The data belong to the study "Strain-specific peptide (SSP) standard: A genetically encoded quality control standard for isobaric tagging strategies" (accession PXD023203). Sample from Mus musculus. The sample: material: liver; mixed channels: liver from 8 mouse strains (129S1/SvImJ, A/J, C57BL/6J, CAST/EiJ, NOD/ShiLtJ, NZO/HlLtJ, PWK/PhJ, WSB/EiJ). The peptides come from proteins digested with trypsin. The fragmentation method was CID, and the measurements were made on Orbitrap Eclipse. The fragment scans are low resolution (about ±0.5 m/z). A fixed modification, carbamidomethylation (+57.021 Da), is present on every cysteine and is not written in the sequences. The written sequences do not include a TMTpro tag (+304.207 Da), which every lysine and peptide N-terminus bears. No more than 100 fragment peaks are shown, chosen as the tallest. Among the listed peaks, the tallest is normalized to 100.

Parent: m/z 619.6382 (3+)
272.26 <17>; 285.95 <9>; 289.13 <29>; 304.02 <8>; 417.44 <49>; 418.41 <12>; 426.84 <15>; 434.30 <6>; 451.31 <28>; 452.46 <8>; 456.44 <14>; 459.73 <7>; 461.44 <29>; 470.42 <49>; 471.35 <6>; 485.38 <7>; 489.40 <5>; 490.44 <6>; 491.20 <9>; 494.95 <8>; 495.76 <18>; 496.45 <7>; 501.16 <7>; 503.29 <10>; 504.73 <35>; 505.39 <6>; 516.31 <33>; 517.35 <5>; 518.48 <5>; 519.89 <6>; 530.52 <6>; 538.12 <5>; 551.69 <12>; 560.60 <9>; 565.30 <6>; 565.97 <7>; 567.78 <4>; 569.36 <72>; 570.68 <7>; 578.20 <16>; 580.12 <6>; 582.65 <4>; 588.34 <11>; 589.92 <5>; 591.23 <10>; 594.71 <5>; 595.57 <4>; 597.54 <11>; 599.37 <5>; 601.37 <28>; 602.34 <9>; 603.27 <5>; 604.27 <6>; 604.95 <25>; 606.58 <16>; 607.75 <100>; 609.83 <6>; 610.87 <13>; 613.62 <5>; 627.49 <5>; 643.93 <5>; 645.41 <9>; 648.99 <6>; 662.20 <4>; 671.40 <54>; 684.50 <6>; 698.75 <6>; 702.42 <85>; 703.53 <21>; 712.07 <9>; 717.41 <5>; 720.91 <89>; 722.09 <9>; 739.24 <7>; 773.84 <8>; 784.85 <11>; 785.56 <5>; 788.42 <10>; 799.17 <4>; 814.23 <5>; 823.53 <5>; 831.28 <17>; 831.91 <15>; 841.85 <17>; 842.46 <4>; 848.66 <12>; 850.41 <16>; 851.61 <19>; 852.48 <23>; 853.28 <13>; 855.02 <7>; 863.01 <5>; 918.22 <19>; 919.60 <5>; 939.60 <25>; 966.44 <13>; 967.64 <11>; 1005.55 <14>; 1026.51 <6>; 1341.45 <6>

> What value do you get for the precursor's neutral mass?
(m/z − 1.00728) × 3 = 1855.893 Da.

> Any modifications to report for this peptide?
No.

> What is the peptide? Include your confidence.
EMSSLSSEGEVQNR
Assignment confidence: 0.99
Lower-ranked matches: none

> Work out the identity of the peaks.
289.13 [y2], 417.44 [y3], 418.41 [y3 isotope], 434.30 [b1], 459.73 [y8²⁺], 470.42 [b6²⁺], 503.29 [y9²⁺], 504.73 [b7-H2O²⁺], 516.31 [y4], 517.35 [y4 isotope], 565.30 [b2], 569.36 [b8-H2O²⁺], 578.20 [b8²⁺], 645.41 [y5], 671.40 [b10²⁺], 702.42 [y6], 703.53 [y6 isotope], 712.07 [b11-H2O²⁺ or y13²⁺], 720.91 [b11²⁺], 739.24 [b4], 784.85 [b12²⁺], 831.28 [y7], 841.85 [b13²⁺], 852.48 [b5], 939.60 [b6], 1005.55 [y9], 1026.51 [b7]